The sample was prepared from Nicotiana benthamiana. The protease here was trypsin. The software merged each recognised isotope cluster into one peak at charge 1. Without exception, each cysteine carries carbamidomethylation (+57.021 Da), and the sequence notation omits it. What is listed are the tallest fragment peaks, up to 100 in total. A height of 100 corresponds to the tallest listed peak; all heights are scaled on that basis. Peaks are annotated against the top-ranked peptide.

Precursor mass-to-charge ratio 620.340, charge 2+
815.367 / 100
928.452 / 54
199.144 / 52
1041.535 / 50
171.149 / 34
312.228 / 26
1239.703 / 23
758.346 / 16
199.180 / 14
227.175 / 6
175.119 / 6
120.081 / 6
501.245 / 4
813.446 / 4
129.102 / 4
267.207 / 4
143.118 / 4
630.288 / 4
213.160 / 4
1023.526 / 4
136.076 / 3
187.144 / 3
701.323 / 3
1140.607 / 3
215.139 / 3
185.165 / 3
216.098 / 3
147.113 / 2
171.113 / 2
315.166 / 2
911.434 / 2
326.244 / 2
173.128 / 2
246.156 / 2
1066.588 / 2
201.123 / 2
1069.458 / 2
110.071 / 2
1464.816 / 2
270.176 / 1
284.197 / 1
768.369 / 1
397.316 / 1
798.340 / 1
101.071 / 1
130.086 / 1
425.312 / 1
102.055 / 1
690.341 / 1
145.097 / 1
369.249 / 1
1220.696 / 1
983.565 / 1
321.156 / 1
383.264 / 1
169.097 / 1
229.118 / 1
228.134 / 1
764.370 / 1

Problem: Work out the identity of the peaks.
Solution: imm E = 102.055; imm Y = 136.076; int(LG-28) = 143.118; int(LG) = 171.113; a2 = 171.149; y1 = 175.119; int(VL-28) = 185.165; b2 = 199.144; int(LL-28) = 199.180; int(VL) = 213.160; int(LL) = 227.175; int(LGG) = 228.134; int(LLG) = 284.197; b3 = 312.228; y2-17 = 321.156; int(VLL) = 326.244; int(VLLG) = 383.264; a4 = 397.316; b4 = 425.312; y3 = 501.245; y4 = 630.288; y5 = 701.323; y6 = 758.346; y7-17 = 798.340; y7 = 815.367; y8 = 928.452; y9-18 = 1023.526; y9 = 1041.535; y10 = 1140.607

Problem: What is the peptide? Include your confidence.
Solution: VVLLGGAEYYR - confident

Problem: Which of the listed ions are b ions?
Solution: b2, b3 and b4.

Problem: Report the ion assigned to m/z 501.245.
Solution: The peak at m/z 501.245 is the ion y3, which here means the last 3 residues (YYR), charge 1+.